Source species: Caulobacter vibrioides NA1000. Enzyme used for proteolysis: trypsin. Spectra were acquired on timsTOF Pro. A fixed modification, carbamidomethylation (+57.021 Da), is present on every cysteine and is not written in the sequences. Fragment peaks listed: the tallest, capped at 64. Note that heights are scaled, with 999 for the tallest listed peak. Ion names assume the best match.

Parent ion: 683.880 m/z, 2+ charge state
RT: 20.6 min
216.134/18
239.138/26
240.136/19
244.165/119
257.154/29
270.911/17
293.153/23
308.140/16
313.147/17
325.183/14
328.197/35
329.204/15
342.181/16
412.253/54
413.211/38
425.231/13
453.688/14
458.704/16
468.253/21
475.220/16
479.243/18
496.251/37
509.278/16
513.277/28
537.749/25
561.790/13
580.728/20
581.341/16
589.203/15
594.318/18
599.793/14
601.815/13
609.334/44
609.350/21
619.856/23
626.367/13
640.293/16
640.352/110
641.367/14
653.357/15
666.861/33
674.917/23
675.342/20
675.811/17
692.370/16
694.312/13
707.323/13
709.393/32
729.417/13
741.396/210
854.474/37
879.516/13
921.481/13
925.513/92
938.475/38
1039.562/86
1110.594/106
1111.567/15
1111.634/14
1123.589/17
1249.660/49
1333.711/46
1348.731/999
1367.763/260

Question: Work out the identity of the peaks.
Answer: 240.136 (b2-17); 244.165 (y2); 328.197 (b3); 412.253 (y4); 496.251 (b5-17); 513.277 (b5); 601.815 (b12-18^2); 609.334 (b6-17); 619.856 (y12^2); 626.367 (b6); 640.352 (y6); 709.393 (b7-18); 741.396 (y7); 854.474 (y8); 925.513 (y9); 938.475 (b9-17); 1039.562 (y10); 1110.594 (y11); 1123.589 (b11)

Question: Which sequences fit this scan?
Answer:
#1 QKANALTPMPAPK, very strong, 99%

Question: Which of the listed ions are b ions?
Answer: b3, b5, b6 and b11.

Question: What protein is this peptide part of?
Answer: Phosphate-binding protein (CCNA_01583, A0A0H3C9T4), residues 333 to 345.

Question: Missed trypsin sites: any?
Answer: 1 in total, after K2.

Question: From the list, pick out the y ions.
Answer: y2, y4, y6, y7, y8, y9, y10, y11 and y12.